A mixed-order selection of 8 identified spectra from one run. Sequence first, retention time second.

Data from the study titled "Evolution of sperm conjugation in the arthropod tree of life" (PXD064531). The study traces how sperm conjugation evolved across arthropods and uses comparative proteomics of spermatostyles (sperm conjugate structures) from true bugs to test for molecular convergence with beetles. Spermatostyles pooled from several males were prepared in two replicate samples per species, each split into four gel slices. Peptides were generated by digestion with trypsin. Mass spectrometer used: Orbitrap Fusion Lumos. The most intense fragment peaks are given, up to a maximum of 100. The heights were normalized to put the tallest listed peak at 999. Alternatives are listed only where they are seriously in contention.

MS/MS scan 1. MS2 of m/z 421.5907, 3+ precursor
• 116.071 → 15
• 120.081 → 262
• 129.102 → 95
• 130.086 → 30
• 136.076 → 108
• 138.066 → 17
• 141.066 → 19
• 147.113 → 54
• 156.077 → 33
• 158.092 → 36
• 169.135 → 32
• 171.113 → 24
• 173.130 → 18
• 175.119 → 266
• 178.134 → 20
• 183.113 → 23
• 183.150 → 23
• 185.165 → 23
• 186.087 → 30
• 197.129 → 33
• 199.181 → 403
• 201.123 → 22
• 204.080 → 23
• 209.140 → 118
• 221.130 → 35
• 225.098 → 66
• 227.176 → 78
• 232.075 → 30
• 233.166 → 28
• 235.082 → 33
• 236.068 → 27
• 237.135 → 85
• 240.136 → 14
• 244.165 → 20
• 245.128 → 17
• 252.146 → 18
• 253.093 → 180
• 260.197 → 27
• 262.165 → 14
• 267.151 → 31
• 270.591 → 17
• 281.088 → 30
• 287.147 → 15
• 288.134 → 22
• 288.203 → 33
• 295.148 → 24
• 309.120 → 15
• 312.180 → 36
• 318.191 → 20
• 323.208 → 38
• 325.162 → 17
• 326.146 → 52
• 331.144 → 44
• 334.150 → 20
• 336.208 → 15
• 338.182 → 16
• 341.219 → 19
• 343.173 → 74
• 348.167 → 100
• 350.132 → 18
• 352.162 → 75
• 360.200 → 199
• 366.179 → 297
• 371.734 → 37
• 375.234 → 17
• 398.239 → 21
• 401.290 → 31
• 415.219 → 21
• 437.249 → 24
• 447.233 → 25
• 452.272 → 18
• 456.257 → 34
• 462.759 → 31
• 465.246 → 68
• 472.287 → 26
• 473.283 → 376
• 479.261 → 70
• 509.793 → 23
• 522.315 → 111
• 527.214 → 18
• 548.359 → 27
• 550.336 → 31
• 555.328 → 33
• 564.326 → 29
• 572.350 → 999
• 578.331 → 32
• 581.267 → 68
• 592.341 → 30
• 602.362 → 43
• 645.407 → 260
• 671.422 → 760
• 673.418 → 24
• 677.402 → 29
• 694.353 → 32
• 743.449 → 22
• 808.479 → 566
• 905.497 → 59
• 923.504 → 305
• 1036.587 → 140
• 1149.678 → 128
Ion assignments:
y1-NH3	158.092
LG internal	171.113
y1	175.119
GQ internal	186.087
a2	199.181
HV-CO internal	209.140
DH-CO internal	225.098
b2	227.176
HV internal	237.135
DH internal	253.093
y6^2	336.208
y3-NH3	343.173
DHV internal	352.162
y3	360.200
LDH internal	366.179
VLGQ internal	398.239
y4-NH3	456.257
LDHV internal	465.246
y4	473.283
LLDH internal	479.261
y9-H2O^2	509.793
y5-NH3	555.328
y5	572.350
b5	592.341
y6	671.422
y7	808.479
y8-H2O	905.497
y8	923.504
y9	1036.587
y10	1149.678
Proposed peptide: LLLDHVVLGQR (99%)
Eluted at 74.6 min

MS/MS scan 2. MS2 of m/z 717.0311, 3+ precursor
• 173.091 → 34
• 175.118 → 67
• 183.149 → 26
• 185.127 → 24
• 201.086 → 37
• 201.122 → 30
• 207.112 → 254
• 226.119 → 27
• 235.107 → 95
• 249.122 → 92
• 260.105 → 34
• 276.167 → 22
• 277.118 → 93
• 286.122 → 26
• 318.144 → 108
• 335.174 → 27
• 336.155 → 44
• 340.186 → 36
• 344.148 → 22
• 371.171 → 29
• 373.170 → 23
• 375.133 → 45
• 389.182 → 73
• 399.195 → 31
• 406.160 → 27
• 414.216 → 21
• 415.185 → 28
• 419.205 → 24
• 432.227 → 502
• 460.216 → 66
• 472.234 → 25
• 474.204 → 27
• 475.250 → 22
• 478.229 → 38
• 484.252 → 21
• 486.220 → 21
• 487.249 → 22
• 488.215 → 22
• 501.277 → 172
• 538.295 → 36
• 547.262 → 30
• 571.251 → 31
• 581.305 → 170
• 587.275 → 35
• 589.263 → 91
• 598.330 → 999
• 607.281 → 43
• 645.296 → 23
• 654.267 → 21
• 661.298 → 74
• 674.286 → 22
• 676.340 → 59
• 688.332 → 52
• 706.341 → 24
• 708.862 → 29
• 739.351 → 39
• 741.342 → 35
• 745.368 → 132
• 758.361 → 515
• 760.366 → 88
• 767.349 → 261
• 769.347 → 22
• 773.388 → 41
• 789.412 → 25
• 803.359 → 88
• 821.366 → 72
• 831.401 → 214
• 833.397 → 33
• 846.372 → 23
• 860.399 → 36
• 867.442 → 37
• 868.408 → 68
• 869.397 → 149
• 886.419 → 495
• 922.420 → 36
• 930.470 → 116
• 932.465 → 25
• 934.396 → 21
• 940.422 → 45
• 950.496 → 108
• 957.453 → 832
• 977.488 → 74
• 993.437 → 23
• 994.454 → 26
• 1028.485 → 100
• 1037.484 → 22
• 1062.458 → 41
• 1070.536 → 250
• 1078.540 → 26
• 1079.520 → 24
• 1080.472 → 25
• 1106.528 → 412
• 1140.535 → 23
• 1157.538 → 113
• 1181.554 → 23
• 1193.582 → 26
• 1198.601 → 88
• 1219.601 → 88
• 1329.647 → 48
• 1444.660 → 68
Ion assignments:
b2	185.127
PGM internal	286.122
y3-NH3	318.144
y3	335.174
PLE internal	340.186
y4-H2O	414.216
y4	432.227
y6	661.298
a7	739.351
y7	760.366
b7	767.349
y8	831.401
y9	930.470
b9	977.488
a10	1078.540
b10	1106.528
b11	1219.601
Proposed peptide: IAVEHGC[Carbamidomethyl]PLEIVAVNDPGMK (99%)
Eluted at 78.6 min

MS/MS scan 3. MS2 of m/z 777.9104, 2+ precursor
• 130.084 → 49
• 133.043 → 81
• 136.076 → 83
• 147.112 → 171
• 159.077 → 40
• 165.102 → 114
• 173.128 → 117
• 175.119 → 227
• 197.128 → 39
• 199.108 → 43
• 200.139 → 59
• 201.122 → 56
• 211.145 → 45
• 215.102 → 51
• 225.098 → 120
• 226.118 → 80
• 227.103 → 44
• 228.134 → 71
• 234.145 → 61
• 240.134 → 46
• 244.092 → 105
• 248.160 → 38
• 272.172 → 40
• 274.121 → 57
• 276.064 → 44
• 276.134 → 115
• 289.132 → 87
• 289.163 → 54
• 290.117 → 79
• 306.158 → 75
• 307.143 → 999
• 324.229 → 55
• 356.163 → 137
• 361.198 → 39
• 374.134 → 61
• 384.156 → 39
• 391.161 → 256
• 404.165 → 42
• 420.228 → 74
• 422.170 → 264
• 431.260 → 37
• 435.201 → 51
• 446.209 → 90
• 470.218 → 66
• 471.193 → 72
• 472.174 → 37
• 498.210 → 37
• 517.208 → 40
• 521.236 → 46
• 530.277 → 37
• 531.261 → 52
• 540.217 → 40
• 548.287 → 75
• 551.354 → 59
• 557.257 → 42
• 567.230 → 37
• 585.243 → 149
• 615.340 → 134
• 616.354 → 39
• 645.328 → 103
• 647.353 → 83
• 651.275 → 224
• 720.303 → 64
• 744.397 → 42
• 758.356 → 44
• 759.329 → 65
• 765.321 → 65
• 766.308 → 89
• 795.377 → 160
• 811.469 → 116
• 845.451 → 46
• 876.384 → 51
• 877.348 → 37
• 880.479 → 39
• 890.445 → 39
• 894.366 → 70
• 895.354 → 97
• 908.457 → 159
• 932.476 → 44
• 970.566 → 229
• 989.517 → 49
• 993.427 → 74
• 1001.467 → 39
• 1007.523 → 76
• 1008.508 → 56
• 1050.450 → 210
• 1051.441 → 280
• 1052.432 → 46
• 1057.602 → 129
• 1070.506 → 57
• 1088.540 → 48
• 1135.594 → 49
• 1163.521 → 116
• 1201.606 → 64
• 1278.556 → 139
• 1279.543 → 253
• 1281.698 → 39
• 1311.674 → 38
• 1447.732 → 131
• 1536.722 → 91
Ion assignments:
C(cam) immonium	133.043
y1	147.112
b2	274.121
y2-H2O	289.132
y2-NH3	290.117
y2	307.143
PLI internal	324.229
y3	420.228
a4	470.218
b4	498.210
y4-H2O	530.277
y4-NH3	531.261
y4	548.287
PLIVQ internal	551.354
b5-H2O	567.230
b5	585.243
y5	647.353
b7	795.377
b8-H2O	890.445
b8	908.457
y8	970.566
b9-H2O	989.517
b9	1007.523
y9	1057.602
b10	1135.594
y11	1281.698
Proposed peptide: IC[Carbamidomethyl]SHSPLIVQLC[Carbamidomethyl]K (99%)
Likely also present: FQDIGVENSEEMR (2+), giving y1 175.119, b2 276.134, y2 306.158, b3 391.161, y3 435.201, y5 651.275, y6 765.321, y7 894.366, y8 993.427, y9 1050.450, y11 1278.556
Eluted at 64.1 min

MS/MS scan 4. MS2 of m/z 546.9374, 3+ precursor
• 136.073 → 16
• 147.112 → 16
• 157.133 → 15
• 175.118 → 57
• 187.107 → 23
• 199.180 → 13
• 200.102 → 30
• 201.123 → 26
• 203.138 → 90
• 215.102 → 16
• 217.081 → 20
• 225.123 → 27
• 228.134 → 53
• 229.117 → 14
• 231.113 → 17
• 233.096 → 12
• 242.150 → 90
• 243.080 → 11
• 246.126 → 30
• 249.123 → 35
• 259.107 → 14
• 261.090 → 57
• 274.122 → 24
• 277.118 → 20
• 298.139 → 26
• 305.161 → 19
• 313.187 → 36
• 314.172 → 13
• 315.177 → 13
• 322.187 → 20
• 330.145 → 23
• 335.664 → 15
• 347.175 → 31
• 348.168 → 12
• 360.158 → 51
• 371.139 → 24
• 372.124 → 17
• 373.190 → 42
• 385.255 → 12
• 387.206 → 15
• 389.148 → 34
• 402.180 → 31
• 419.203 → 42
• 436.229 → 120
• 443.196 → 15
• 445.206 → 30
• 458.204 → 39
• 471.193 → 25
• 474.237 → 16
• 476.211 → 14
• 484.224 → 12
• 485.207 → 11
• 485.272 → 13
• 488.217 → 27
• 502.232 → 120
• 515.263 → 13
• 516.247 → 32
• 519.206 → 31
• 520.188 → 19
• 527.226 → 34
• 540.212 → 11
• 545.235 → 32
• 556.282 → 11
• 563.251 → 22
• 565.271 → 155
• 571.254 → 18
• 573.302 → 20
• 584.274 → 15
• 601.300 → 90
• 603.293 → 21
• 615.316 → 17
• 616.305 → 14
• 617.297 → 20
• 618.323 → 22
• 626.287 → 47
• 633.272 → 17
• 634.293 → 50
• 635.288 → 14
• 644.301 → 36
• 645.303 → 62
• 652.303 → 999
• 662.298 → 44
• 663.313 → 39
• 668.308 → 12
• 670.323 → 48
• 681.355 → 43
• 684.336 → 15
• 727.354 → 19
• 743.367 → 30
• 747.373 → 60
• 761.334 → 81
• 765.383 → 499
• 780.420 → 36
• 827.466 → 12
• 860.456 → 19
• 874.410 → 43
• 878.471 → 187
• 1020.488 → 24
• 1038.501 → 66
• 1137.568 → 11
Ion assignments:
y1	175.118
LS internal	201.123
SE internal	217.081
b2-NH3	225.123
EV internal	229.117
ME-CO internal	233.096
b2	242.150
ME-H2O internal	243.080
C[Carbamidomethyl]L-CO internal	246.126
ME internal	261.090
C[Carbamidomethyl]L internal	274.122
y2-NH3	305.161
y2	322.187
MEV internal	360.158
QME-H2O internal	371.139
b3	373.190
C[Carbamidomethyl]LL internal	387.206
QME internal	389.148
y3-NH3	419.203
y3	436.229
a4	474.237
b4-H2O	484.224
b4-NH3	485.207
QMEV internal	488.217
b4	502.232
MEVC[Carbamidomethyl] internal	520.188
y4	565.271
a5	573.302
b5-NH3	584.274
b5	601.300
y5-H2O	634.293
y5	652.303
y6-H2O	747.373
b6	761.334
y6	765.383
y7-H2O	860.456
b7	874.410
y7	878.471
y8-H2O	1020.488
y8	1038.501
y9	1137.568
Proposed peptide: LQMEVC[Carbamidomethyl]LLSENFR (99%)
Eluted at 93.7 min

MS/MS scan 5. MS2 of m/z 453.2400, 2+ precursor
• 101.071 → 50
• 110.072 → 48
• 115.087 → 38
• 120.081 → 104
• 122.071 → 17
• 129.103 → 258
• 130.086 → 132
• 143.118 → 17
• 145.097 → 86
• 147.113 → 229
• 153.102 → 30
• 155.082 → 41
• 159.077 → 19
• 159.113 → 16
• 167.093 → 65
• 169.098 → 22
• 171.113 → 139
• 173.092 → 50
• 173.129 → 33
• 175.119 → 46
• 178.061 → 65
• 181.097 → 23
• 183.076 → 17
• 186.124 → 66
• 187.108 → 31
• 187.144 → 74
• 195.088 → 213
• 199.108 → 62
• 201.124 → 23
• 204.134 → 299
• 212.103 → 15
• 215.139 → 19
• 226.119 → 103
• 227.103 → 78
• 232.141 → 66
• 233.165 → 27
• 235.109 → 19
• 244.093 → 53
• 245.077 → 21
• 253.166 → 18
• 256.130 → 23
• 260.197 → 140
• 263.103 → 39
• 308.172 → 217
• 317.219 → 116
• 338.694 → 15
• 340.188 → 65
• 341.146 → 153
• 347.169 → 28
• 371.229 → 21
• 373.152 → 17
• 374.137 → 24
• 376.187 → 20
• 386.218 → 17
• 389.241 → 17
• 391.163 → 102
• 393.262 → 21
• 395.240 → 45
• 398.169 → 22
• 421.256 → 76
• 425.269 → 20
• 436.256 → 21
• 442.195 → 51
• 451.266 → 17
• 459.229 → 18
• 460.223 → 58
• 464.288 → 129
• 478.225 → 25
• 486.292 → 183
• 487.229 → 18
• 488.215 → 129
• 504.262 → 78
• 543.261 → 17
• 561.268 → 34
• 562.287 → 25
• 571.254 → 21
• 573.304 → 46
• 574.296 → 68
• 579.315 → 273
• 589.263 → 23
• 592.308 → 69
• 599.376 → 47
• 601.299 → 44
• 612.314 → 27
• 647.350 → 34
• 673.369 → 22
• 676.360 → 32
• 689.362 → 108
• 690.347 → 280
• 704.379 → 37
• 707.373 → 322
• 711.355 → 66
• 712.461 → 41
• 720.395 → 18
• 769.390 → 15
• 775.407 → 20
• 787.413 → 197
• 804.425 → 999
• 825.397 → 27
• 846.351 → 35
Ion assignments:
Q immonium	101.071
F immonium	120.081
y1-H2O	129.103
y1-NH3	130.086
y1	147.113
a2	171.113
b2-H2O	181.097
y2-H2O	186.124
y2-NH3	187.108
b2	199.108
y2	204.134
PQ internal	226.119
DF-CO internal	235.109
QD internal	244.093
DF internal	263.103
y3	317.219
PQD internal	341.146
DFL internal	376.187
QDF internal	391.163
b4	442.195
y4	464.288
PQDF internal	488.215
a5	561.268
y5-NH3	562.287
b5-H2O	571.254
y5	579.315
b5	589.263
PQDFL internal	601.299
y6-H2O	689.362
y6-NH3	690.347
y6	707.373
y7	804.425
Proposed peptide: TPQDFLGK (99%)
Likely also present: GHLIPEIK (2+), giving b2 195.088, y2 260.197, b3 308.172, y3 389.241, b4 421.256, y4 486.292, y5 599.376, b6 647.350, y6 712.461
Eluted at 52.7 min

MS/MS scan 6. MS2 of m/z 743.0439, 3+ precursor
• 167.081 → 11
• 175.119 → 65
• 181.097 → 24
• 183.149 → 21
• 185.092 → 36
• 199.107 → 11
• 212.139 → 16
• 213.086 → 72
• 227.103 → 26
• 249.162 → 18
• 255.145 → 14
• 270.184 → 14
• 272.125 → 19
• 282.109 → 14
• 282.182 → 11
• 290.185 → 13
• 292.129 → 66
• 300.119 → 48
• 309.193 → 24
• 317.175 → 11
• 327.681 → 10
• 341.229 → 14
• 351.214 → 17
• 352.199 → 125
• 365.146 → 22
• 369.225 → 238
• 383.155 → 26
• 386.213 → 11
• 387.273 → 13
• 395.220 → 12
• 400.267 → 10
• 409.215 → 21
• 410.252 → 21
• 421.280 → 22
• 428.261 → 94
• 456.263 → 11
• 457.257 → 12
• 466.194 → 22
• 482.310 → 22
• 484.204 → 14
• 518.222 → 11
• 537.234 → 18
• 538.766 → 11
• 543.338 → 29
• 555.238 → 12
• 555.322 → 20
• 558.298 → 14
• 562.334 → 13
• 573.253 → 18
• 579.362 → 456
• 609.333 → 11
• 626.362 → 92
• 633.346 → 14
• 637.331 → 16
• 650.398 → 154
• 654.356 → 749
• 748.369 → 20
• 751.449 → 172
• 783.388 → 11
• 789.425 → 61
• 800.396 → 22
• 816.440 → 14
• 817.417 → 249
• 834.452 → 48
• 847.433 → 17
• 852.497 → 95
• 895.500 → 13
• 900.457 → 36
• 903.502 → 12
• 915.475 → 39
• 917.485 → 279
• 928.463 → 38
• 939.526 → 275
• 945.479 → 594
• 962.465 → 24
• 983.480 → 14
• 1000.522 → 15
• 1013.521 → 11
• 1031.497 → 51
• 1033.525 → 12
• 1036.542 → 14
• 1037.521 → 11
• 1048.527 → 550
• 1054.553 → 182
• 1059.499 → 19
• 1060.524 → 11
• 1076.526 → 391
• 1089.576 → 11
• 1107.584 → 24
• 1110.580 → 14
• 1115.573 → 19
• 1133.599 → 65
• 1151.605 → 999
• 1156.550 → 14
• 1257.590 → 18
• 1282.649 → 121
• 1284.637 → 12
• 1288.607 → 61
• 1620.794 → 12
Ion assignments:
SP-H2O internal	167.081
y1	175.119
SP internal	185.092
PE-CO internal	199.107
PD internal	213.086
PE internal	227.103
y2-NH3	255.145
PDS-H2O internal	282.109
APL internal	282.182
y5^2	290.185
YQ internal	292.129
PDS internal	300.119
b6^2	327.681
b3	341.229
y3-H2O	351.214
y3-NH3	352.199
y3	369.225
a4	400.267
b7^2	409.215
b4-H2O	410.252
b4	428.261
y4	482.310
PEYQ internal	518.222
b9^2	538.766
y5-NH3	562.334
PDSTTA internal	573.253
y5	579.362
a6	626.362
b6-NH3	637.331
y6	650.398
b6	654.356
y7	751.449
a7	789.425
b7-NH3	800.396
b7	817.417
y8	852.497
a8	917.485
b8-NH3	928.463
y9	939.526
b8	945.479
y10-H2O	1036.542
y10-NH3	1037.521
a9	1048.527
y10	1054.553
b9-NH3	1059.499
b9	1076.526
y11-H2O	1133.599
y11	1151.605
b10-NH3	1156.550
y12	1282.649
b11	1288.607
Proposed peptide: RLASPEYQMPDSTTAPLPPR (99%)
Eluted at 68.6 min

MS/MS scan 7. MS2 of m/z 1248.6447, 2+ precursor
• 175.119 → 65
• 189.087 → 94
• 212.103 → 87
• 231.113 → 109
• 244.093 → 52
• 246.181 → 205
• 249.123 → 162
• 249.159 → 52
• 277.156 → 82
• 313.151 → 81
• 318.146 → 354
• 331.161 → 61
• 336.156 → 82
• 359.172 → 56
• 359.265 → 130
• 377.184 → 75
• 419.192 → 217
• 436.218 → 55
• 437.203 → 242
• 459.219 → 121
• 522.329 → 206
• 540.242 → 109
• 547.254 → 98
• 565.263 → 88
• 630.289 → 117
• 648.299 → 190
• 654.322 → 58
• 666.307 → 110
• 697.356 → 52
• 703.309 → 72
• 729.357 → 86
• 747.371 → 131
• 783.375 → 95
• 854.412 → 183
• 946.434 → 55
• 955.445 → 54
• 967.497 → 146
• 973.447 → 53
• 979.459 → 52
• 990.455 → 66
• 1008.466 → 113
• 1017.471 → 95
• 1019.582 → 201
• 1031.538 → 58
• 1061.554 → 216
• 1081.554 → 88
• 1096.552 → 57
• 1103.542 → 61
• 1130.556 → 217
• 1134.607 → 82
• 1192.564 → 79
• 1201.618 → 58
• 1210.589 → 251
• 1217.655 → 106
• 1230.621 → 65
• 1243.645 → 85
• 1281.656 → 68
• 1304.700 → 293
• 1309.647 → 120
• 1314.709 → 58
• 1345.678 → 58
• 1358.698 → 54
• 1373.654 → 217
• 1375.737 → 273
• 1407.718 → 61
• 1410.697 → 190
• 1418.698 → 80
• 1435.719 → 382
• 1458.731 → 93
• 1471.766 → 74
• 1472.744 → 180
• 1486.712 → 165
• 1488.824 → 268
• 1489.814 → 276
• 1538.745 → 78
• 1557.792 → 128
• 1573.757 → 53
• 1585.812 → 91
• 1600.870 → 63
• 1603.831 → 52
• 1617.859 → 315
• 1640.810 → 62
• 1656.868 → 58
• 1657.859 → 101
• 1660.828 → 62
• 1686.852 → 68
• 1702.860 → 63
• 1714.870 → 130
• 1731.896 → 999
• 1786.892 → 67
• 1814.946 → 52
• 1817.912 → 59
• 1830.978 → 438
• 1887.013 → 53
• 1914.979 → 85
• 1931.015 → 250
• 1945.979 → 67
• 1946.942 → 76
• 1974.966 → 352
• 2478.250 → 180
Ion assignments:
b2	189.087
TF-H2O internal	231.113
NE internal	244.093
y2	246.181
TF internal	249.123
YL-CO internal	249.159
YL internal	277.156
TQT-H2O internal	313.151
b3-H2O	318.146
TQT internal	331.161
b3	336.156
FTQ-H2O internal	359.172
y3	359.265
FTQ internal	377.184
b4-H2O	419.192
b4	437.203
y4	522.329
PQNAE internal	540.242
b5-H2O	547.254
b5	565.263
b6-H2O	648.299
b6	666.307
PQNAEY internal	703.309
b7-H2O	747.371
b18-NH3^2	979.459
b9-H2O	990.455
b9	1008.466
y9	1061.554
b10-H2O	1103.542
y10	1217.655
y11	1304.700
y12-NH3	1358.698
y12	1375.737
a13	1407.718
b13-NH3	1418.698
b13	1435.719
y13	1488.824
y14	1617.859
b15	1660.828
y15-NH3	1714.870
y15	1731.896
y16	1830.978
y17-NH3	1914.979
b18	1974.966
Proposed peptide: STFTQTVNELASRPQNAEYLVK (99%)
Eluted at 84.6 min

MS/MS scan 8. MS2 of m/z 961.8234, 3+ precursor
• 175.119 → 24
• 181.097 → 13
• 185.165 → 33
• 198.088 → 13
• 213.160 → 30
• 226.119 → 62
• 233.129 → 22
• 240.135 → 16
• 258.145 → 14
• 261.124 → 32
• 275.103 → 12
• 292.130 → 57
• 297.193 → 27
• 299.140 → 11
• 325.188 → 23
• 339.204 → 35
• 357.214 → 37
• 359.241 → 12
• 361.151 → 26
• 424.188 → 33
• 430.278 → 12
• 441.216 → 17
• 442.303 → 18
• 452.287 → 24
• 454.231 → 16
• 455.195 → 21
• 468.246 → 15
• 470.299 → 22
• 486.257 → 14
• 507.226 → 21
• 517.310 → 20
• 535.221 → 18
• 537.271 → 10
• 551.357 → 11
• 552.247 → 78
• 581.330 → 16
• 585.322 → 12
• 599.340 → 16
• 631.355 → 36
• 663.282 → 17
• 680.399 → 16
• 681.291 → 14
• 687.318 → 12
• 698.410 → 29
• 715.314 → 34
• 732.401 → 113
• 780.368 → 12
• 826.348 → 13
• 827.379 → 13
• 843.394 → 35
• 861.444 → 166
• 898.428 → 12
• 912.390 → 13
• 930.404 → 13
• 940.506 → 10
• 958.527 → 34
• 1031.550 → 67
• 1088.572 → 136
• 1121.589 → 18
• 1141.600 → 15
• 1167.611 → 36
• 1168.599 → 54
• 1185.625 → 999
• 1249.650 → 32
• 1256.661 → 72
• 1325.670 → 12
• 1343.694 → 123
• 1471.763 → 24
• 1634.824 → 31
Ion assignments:
y1	175.119
a2	185.165
b2	213.160
APG internal	226.119
PY-CO internal	233.129
GSI-H2O internal	240.135
GSI internal	258.145
PY internal	261.124
YQ internal	292.130
PGAV internal	325.188
b4-H2O	339.204
b4	357.214
y3	359.241
PYY internal	424.188
y4	430.278
a5	442.303
b5-H2O	452.287
PGAVE internal	454.231
YYQ internal	455.195
b5	470.299
y5	517.310
b6-H2O	551.357
PYYQ internal	552.247
y6	631.355
b7-H2O	680.399
b7	698.410
PYYQY internal	715.314
y7	732.401
y8	861.444
b9	958.527
y10	1031.550
y11	1088.572
b10	1121.589
y12-H2O	1167.611
y12-NH3	1168.599
y12	1185.625
b11	1249.650
y13	1256.661
y14	1343.694
y15	1471.763
y16	1634.824
Proposed peptide: LVGSIVEPYYQYQSAPGAVETNSAALR (99%)
Eluted at 89.2 min